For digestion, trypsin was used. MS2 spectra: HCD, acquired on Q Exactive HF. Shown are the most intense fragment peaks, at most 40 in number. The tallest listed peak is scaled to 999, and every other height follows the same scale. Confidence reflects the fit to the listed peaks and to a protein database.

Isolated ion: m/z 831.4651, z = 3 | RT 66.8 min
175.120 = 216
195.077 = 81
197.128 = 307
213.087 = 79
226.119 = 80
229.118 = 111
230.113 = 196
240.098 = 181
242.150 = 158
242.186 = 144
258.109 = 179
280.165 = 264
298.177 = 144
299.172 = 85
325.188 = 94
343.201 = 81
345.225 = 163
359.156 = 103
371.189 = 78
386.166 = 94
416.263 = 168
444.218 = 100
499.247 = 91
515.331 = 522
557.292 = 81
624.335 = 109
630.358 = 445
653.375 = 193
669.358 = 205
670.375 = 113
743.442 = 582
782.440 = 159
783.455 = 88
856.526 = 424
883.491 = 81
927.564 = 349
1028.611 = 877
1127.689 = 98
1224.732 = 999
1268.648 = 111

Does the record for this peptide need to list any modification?
No modifications to list.

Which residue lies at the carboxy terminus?
The residue is arginine (R).

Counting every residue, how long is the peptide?
The peptide has 24 residues.

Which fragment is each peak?
175.120 (y1+ +R), 345.225 (y3+ +GI), 416.263 (y4+ +A), 515.331 (y5+ +V), 630.358 (y6+ +D), 743.442 (y7+ +L), 856.526 (y8+ +L), 927.564 (y9+ +A), 1028.611 (y10+ +T), 1127.689 (y11+ +V), 1224.732 (y12+ +P), 242.150 (b3+ +AAV), 371.189 (b4+ +E), 499.247 (b5+ +Q), 669.358 (b7+ +GL), 782.440 (b8+ +L), 883.491 (b9+ +T), 1268.648 (b12+ +QEQ), 343.201 (a4+), 197.128 (internal-PV), 226.119 (internal-QP), 229.118 (internal-VE), 230.113 (internal-TQ), 240.098 (internal-EQ-H2O), 258.109 (internal-EQ), 280.165 (internal-PVT-H2O), 298.177 (internal-PVT), 299.172 (internal-QGL), 325.188 (internal-QPV), 359.156 (internal-TQE), 386.166 (internal-QEQ)

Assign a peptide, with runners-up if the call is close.
AAVEQGLLTQEQPVTALLDVAGIR
Confidence: 0.99

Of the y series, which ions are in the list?
y1, y3, y4, y5, y6, y7, y8, y9, y10, y11 and y12.

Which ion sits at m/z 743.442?
The ion y7+ accounts for m/z 743.442: the last 7 residues (LDVAGIR), charge 1+.